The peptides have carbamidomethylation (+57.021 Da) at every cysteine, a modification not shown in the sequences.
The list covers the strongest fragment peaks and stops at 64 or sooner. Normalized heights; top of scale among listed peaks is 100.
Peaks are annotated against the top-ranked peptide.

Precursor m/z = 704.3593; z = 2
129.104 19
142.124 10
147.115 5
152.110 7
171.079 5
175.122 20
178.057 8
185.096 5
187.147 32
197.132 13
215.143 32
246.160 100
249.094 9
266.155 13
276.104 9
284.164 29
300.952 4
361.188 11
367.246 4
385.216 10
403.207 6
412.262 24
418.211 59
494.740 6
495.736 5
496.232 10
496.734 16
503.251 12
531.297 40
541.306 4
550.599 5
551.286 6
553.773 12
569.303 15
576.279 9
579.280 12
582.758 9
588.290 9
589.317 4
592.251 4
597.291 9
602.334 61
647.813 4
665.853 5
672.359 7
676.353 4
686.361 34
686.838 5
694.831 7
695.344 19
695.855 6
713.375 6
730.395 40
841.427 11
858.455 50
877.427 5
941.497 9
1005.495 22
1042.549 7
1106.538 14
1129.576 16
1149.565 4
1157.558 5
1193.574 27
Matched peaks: y(1) at 175.122 | a(2) at 187.147 | b(2)-H2O at 197.132 | b(2) at 215.143 | y(2) at 246.160 | TM(+15.99) internal at 249.094 | M(+15.99)Q internal at 276.104 | b(3)-H2O at 284.164 | y(3) at 361.188 | b(4)-H2O at 385.216 | y(4) at 418.211 | y(9)-NH3^2 at 494.740 | y(9)^2 at 503.251 | y(5) at 531.297 | y(10)^2 at 553.773 | y(11)-H2O^2 at 588.290 | y(11)^2 at 597.291 | y(6) at 602.334 | y(12)^2 at 647.813 | precursor-CH4SO^2 at 672.359 | y(7)-NH3 at 713.375 | y(7) at 730.395 | y(8)-NH3 at 841.427 | y(8) at 858.455 | b(8) at 877.427 | y(9)-CH4SO at 941.497 | y(9) at 1005.495 | y(10)-CH4SO at 1042.549 | y(10) at 1106.538 | y(11)-CH4SO at 1129.576 | y(11) at 1193.574
Peptide: LTSTM(+15.99)QQALGDAR
Confidence: firm
PTMs: oxidation on M5 | Error: +15.4 ppm | Matched intensity: 70% | Bond coverage: 12 of 12 | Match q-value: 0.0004 | From protein: Chaperone protein ClpB (clpB, A0A5F0MCG8) | Species: Carnobacterium divergens | Precursor neutral mass: 1406.704 Da | Order taken from the database: none

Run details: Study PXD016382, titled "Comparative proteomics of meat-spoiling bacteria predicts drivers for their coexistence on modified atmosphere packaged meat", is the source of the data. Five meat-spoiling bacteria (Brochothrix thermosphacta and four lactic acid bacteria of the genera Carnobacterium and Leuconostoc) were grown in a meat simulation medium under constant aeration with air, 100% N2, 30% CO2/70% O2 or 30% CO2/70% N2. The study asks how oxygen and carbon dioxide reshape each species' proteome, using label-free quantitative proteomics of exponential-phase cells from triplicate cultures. The proteins were cleaved with trypsin. Data were collected with HCD fragmentation on Q Exactive HF-X.